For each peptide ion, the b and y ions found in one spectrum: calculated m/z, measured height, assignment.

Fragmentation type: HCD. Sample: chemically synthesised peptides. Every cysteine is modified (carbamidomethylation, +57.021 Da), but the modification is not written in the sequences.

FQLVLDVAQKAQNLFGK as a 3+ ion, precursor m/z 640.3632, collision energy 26
m/z 204.134; h 300; annotation y2+
m/z 276.134; h 4099; annotation b2+
m/z 351.203; h 300; annotation y3+
m/z 389.218; h 1100; annotation b3+
m/z 488.287; h 300; annotation b4+
m/z 552.812; h 300; annotation y10++
m/z 578.330; h 100; annotation y5+
m/z 602.346; h 700; annotation y11++
m/z 659.859; h 1000; annotation y12++
m/z 706.388; h 200; annotation y6+
m/z 716.398; h 2800; annotation b6+
m/z 765.936; h 4099; annotation y14++
m/z 777.425; h 400; annotation y7+
m/z 822.478; h 10000; annotation y15++
m/z 886.503; h 500; annotation b8+
m/z 905.520; h 200; annotation y8+
m/z 1033.579; h 200; annotation y9+
m/z 1104.616; h 200; annotation y10+

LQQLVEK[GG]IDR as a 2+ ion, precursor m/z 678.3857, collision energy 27
m/z 175.119; h 1600; annotation y1+
m/z 242.150; h 6899; annotation b2+
m/z 290.146; h 1200; annotation y2+
m/z 370.208; h 3999; annotation b3+
m/z 403.230; h 1100; annotation y3+
m/z 483.293; h 1700; annotation b4+
m/z 557.814; h 1500; annotation y8++
m/z 582.361; h 900; annotation b5+
m/z 621.844; h 1400; annotation y9++
m/z 645.368; h 1899; annotation y4+
m/z 711.404; h 300; annotation b6+
m/z 774.410; h 5601; annotation y5+
m/z 873.479; h 6602; annotation y6+
m/z 986.563; h 5898; annotation y7+
m/z 1066.625; h 400; annotation b8+
m/z 1114.621; h 10000; annotation y8+

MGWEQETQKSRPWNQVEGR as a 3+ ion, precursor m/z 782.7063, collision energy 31
m/z 175.119; h 1000; annotation y1+
m/z 189.069; h 500; annotation b2+
m/z 232.140; h 2400; annotation y2+
m/z 375.149; h 1700; annotation b3+
m/z 504.191; h 1000; annotation b4+
m/z 571.297; h 800; annotation y9++
m/z 588.310; h 400; annotation y5+
m/z 614.813; h 1700; annotation y10++
m/z 678.860; h 1801; annotation y11++
m/z 681.317; h 800; annotation b11++
m/z 742.889; h 2600; annotation y12++
m/z 793.413; h 6201; annotation y13++
m/z 857.935; h 6499; annotation y14++
m/z 921.964; h 10000; annotation y15++
m/z 985.485; h 1400; annotation y8+
m/z 986.485; h 8301; annotation y16++
m/z 993.468; h 400; annotation b16++
m/z 1079.525; h 1500; annotation y17++
m/z 1108.036; h 3799; annotation y18++

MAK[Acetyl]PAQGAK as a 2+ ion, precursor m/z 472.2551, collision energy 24
m/z 147.113; h 1100; annotation y1+
m/z 203.085; h 900; annotation b2+
m/z 275.171; h 300; annotation y3+
m/z 371.216; h 3401; annotation y7++
m/z 373.190; h 5098; annotation b3+
m/z 403.230; h 200; annotation y4+
m/z 406.735; h 1100; annotation y8++
m/z 474.267; h 200; annotation y5+
m/z 541.280; h 100; annotation b5+
m/z 571.320; h 10000; annotation y6+
m/z 741.425; h 2200; annotation y7+
m/z 812.462; h 1300; annotation y8+

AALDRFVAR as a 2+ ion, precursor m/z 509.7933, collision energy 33
m/z 143.081; h 2200; annotation b2+
m/z 175.119; h 8799; annotation y1+
m/z 246.156; h 800; annotation y2+
m/z 256.166; h 500; annotation b3+
m/z 324.701; h 10000; annotation y5++
m/z 345.224; h 900; annotation y3+
m/z 438.756; h 500; annotation y7++
m/z 474.275; h 1300; annotation y8++
m/z 492.293; h 3401; annotation y4+
m/z 527.294; h 700; annotation b5+
m/z 674.362; h 900; annotation b6+
m/z 773.430; h 2200; annotation b7+
m/z 844.468; h 4199; annotation b8+

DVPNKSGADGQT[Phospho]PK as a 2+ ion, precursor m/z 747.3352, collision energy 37
m/z 147.113; h 900; annotation y1+
m/z 215.103; h 800; annotation b2+
m/z 244.166; h 10000; annotation y2+
m/z 534.740; h 1300; annotation y10++
m/z 591.761; h 2600; annotation y11++
m/z 610.260; h 4399; annotation y5+
m/z 640.288; h 5898; annotation y12++
m/z 641.325; h 700; annotation b6+
m/z 689.822; h 700; annotation y13++
m/z 698.347; h 1300; annotation b7+
m/z 725.287; h 1200; annotation y6+
m/z 796.324; h 1100; annotation y7+
m/z 853.345; h 4800; annotation y8+
m/z 940.377; h 10000; annotation y9+
m/z 1068.472; h 2000; annotation y10+

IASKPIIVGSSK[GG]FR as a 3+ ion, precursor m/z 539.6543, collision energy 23
m/z 175.119; h 400; annotation y1+
m/z 185.128; h 1300; annotation b2+
m/z 305.700; h 100; annotation b6++
m/z 322.187; h 1200; annotation y2+
m/z 326.182; h 600; annotation y4++
m/z 362.242; h 1400; annotation b7++
m/z 369.698; h 1200; annotation y5++
m/z 398.209; h 2600; annotation y6++
m/z 411.776; h 1300; annotation b8++
m/z 440.287; h 700; annotation b9++
m/z 447.743; h 3701; annotation y7++
m/z 483.803; h 400; annotation b10++
m/z 504.285; h 200; annotation y8++
m/z 564.325; h 1300; annotation y3+
m/z 609.354; h 800; annotation y10++
m/z 610.392; h 2300; annotation b6+
m/z 648.388; h 400; annotation b12++
m/z 651.357; h 2200; annotation y4+
m/z 673.401; h 100; annotation y11++
m/z 716.917; h 4099; annotation y12++
m/z 723.476; h 7100; annotation b7+
m/z 738.389; h 2600; annotation y5+
m/z 752.436; h 3799; annotation y13++
m/z 795.411; h 10000; annotation y6+
m/z 822.545; h 1500; annotation b8+
m/z 879.566; h 700; annotation b9+
m/z 894.479; h 2400; annotation y7+
m/z 1007.563; h 100; annotation y8+
m/z 1217.700; h 200; annotation y10+

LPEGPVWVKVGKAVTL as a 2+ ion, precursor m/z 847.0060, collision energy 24
m/z 211.144; h 800; annotation b2+
m/z 233.150; h 800; annotation y2+
m/z 332.218; h 100; annotation y3+
m/z 340.187; h 700; annotation b3+
m/z 397.208; h 600; annotation b4+
m/z 531.350; h 200; annotation y5+
m/z 588.372; h 700; annotation y6+
m/z 593.329; h 1100; annotation b6+
m/z 645.882; h 1700; annotation b12++
m/z 648.906; h 600; annotation y12++
m/z 677.416; h 1600; annotation y13++
m/z 681.401; h 2100; annotation b13++
m/z 687.440; h 300; annotation y7+
m/z 730.935; h 10000; annotation b14++
m/z 741.938; h 800; annotation y14++
m/z 779.409; h 700; annotation b7+
m/z 781.459; h 4500; annotation b15++
m/z 790.464; h 4900; annotation y15++
m/z 815.535; h 1000; annotation y8+
m/z 878.477; h 800; annotation b8+
m/z 914.603; h 700; annotation y9+
m/z 1006.572; h 200; annotation b9+
m/z 1100.683; h 900; annotation y10+
m/z 1105.641; h 500; annotation b10+
m/z 1162.662; h 200; annotation b11+
m/z 1290.757; h 200; annotation b12+
m/z 1296.804; h 500; annotation y12+
m/z 1353.825; h 500; annotation y13+
m/z 1361.794; h 200; annotation b13+
m/z 1460.862; h 100; annotation b14+
m/z 1482.868; h 400; annotation y14+

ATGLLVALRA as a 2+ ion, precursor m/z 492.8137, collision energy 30
m/z 173.092; h 2200; annotation b2+
m/z 230.114; h 900; annotation b3+
m/z 246.156; h 500; annotation y2+
m/z 321.719; h 300; annotation y6++
m/z 343.198; h 2000; annotation b4+
m/z 359.240; h 1400; annotation y3+
m/z 430.277; h 5400; annotation y4+
m/z 456.282; h 900; annotation b5+
m/z 457.295; h 200; annotation y9++
m/z 529.346; h 10000; annotation y5+
m/z 555.350; h 200; annotation b6+
m/z 642.430; h 10000; annotation y6+
m/z 755.514; h 700; annotation y7+
m/z 812.535; h 6699; annotation y8+
m/z 913.583; h 200; annotation y9+

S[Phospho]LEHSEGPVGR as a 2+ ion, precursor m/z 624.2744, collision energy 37
m/z 175.119; h 1200; annotation y1+
m/z 232.140; h 1100; annotation y2+
m/z 281.090; h 200; annotation b2+
m/z 331.209; h 200; annotation y3+
m/z 419.712; h 4399; annotation y8++
m/z 428.262; h 1200; annotation y4+
m/z 484.233; h 400; annotation y9++
m/z 485.283; h 5898; annotation y5+
m/z 540.775; h 200; annotation y10++
m/z 614.326; h 3999; annotation y6+
m/z 701.358; h 10000; annotation y7+
m/z 838.417; h 3899; annotation y8+
m/z 967.459; h 700; annotation y9+